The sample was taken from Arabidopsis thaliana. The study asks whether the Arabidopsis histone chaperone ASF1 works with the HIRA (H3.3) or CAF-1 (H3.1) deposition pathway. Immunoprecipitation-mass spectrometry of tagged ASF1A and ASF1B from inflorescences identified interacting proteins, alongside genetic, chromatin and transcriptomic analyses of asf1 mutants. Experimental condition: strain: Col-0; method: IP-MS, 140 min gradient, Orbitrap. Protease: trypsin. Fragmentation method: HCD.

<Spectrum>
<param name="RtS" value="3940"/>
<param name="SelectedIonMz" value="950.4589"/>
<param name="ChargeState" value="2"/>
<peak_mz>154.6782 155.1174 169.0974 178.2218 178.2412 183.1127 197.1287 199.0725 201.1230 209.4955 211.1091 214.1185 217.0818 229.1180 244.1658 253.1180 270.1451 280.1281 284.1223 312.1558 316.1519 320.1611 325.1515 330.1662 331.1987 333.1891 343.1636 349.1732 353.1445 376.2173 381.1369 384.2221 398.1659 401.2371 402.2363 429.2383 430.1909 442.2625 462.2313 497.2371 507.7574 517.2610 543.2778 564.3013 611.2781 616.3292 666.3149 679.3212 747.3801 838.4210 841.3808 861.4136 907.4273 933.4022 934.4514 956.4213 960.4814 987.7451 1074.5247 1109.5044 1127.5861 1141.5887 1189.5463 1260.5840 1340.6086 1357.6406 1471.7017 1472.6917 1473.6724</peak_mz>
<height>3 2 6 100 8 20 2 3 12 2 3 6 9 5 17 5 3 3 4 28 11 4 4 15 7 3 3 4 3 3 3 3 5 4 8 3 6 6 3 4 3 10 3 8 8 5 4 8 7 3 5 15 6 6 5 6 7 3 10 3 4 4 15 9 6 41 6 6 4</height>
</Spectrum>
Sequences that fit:
1) ISEVNPADNVNMVDASPK | 99%
PTMs: none
Elemental formula: C79H130N22O30S
Mass error: -0.6 ppm
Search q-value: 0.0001
Observed mass: 1898.903 Da
Residues the ladder does not order: I1-S2, N11-M12, P17-K18
Peaks accounted for:
244.1658	y2
331.1987	y3
402.2363	y4
517.2610	y5
616.3292	y6
861.4136	y8
960.4814	y9
1074.5247	y10
1189.5463	y11
1260.5840	y12
1357.6406	y13
679.3212	y13²⁺
201.1230	b2
330.1662	b3
429.2383	b4
543.2778	b5
384.2221	y4-H2O
1340.6086	y13-NH3
183.1127	b2-H2O
312.1558	b3-H2O
401.2371	a4
169.0974	internal PA
199.0725	internal SE-H2O
211.1091	internal EV-H2O
214.1185	internal VN
217.0818	internal SE
229.1180	internal EV
284.1223	internal PAD
316.1519	internal SEV
325.1515	internal EVN-H2O
343.1636	internal EVN
398.1659	internal NPAD
430.1909	internal SEVN
497.2371	internal PADNV
611.2781	internal PADNVN